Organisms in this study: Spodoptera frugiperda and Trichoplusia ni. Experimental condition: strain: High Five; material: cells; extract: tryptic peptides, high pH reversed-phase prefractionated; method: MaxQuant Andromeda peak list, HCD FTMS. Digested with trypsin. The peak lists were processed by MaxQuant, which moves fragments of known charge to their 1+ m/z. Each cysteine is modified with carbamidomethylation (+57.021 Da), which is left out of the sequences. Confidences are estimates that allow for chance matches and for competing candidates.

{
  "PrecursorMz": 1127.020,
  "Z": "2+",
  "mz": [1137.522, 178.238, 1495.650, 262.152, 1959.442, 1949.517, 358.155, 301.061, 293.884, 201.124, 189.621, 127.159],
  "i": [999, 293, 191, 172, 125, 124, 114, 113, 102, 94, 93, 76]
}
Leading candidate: DLEWTLSGDVPESQTFADSR (60%)
Peak assignments: 201.12 is a2; 262.15 is y2; 358.16 is b3; 1137.52 is y10; 1495.65 is y14